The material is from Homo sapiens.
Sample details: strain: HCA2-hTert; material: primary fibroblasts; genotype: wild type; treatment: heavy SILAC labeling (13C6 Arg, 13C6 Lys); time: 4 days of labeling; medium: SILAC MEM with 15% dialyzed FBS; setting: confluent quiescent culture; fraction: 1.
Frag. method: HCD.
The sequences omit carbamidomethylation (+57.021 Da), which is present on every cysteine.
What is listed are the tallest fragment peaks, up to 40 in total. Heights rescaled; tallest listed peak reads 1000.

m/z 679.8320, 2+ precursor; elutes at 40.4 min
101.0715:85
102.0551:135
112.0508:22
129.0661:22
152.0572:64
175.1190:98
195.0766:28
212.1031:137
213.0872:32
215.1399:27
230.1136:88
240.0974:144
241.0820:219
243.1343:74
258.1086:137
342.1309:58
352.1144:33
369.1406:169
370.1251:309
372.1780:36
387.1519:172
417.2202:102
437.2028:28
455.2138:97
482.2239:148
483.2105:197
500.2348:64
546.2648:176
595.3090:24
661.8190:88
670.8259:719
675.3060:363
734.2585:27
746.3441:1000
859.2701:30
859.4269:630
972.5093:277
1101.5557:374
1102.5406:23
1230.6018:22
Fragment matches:
175.12: y1 +R
417.22: y3 +NQ
546.26: y4 +E
675.31: y5 +E
746.34: y6 +A
859.43: y7 +L
972.51: y8 +L
1101.56: y9 +E
1230.60: y10 +E
258.11: b2 +QE
387.15: b3 +E
500.23: b4 +L
240.10: b2-H2O
241.08: b2-NH3
369.14: b3-H2O
370.13: b3-NH3
482.22: b4-H2O
483.21: b4-NH3
595.31: b5-H2O
101.07: a1
230.11: a2
670.83: precursor-H2O(2+)
215.14: internal EL-CO
243.13: internal EL
372.18: internal EEL
102.06: immonium E
Hits:
1. QEELLAEENQR: 0.99
Modifications: none
Elemental formula: C55H91N17O23
Share of listed intensity explained: 89%
Organism: Homo sapiens
Precursor neutral mass: 1357.649 Da
Stretches of unproven order: N9-Q10